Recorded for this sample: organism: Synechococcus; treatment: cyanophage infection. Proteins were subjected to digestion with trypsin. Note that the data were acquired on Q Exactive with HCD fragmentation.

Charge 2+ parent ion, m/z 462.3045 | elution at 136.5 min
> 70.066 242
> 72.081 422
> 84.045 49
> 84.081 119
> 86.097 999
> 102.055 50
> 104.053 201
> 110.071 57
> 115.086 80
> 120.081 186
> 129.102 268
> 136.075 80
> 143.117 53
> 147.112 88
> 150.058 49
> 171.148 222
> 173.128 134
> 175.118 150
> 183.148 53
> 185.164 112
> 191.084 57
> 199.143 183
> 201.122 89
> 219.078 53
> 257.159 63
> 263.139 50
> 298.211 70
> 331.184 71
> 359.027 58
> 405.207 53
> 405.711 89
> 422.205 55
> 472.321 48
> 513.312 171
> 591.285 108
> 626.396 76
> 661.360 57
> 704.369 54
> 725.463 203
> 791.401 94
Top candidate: VVVLPLQR (high)
PTMs: none
Chemical formula: C43H78N12O10
Mass error: -2.1 ppm
Explained intensity: 54%
Bond coverage: 4 of 7
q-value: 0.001
Observed mass: 922.594 Da
Order not fixed by the main ion series: P5-Q7
Fragment matches: {"P immonium": 70.066, "V immonium": 72.081, "Q-17 immonium": 84.045, "L/I immonium": 86.097, "a2": 171.148, "y1": 175.118, "b2": 199.143, "y4^2": 257.159, "b3": 298.211, "y4": 513.312, "y5": 626.396, "y6": 725.463}